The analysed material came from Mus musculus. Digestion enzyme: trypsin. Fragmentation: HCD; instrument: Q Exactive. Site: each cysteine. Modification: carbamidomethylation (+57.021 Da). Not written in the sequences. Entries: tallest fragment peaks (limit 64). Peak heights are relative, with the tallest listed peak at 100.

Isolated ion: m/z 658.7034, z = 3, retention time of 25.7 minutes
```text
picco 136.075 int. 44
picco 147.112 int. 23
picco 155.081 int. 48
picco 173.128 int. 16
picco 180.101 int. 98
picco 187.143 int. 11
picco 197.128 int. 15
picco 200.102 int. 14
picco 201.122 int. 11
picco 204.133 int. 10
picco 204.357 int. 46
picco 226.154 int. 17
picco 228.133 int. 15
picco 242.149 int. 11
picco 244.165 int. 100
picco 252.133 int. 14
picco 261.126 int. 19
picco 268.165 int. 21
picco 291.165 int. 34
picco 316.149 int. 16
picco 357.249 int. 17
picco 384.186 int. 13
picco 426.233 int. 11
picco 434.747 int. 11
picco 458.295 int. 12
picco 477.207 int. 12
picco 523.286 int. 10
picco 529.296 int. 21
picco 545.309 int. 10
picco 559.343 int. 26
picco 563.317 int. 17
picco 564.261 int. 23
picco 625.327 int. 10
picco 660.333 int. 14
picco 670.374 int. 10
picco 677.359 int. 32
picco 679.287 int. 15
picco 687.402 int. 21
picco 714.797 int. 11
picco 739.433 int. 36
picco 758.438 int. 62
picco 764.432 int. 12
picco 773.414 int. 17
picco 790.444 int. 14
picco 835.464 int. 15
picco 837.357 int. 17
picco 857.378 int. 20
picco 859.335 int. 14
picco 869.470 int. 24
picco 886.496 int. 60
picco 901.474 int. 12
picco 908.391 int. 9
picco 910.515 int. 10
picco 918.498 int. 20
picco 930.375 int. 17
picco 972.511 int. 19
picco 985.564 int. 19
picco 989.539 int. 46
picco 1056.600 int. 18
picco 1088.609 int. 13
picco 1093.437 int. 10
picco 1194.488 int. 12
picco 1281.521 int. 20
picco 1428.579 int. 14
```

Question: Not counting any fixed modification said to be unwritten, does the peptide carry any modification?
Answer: Negative.

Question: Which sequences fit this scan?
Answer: GPPPTLNLQAVQAQTTLPK
Probability correct: 99%

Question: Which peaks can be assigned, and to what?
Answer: 147.112 (y1), 244.165 (y2), 357.249 (y3), 458.295 (y4), 559.343 (y5), 687.402 (y6), 758.438 (y7), 886.496 (y8), 985.564 (y9), 1056.600 (y10), 910.515 (y17 2+), 155.081 (b2), 252.133 (b3), 563.317 (b6), 677.359 (b7), 790.444 (b8), 918.498 (b9), 989.539 (b10), 1088.609 (b11), 226.154 (y2-H2O), 670.374 (y6-NH3), 869.470 (y8-NH3), 434.747 (y8-H2O 2+), 545.309 (b6-H2O), 660.333 (b7-NH3), 773.414 (b8-NH3), 901.474 (b9-NH3), 972.511 (b10-NH3), 200.102 (internal QA), 228.133 (internal LN), 242.149 (internal LQ), 426.233 (internal PTLN), 523.286 (internal PPTLN)

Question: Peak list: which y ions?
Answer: y1, y2, y3, y4, y5, y6, y7, y8, y9, y10 and y17.